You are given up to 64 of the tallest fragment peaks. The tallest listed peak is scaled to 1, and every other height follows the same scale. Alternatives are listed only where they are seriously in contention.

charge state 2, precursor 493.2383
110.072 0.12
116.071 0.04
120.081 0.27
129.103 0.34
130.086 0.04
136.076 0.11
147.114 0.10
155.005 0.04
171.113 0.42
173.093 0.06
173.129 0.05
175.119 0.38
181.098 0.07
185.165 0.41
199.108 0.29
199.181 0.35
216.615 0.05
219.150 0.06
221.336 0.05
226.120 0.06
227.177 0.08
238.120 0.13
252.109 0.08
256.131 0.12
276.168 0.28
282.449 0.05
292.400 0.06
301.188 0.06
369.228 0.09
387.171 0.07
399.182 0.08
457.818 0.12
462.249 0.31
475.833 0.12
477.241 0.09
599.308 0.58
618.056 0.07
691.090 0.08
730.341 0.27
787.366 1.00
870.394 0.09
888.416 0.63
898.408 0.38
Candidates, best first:
1. PTGMHWTR | 99%
Elemental formula: C43H64N14O11S | Theoretical neutral mass: 984.4600 Da | Precursor error: +2.1 ppm | Explained intensity: 57% | Order not fixed by the main ion series: none
What each peak is:
787.366	y6
888.416	y7
599.308	y4
171.113	a2
175.119	y1
462.249	y3
199.108	b2
276.168	y2
730.341	y5
238.120	b3-H2O
256.131	b3
110.072	immonium H
387.171	b4
181.098	b2-H2O

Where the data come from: The sample comes from Homo sapiens. Fragmentation by HCD.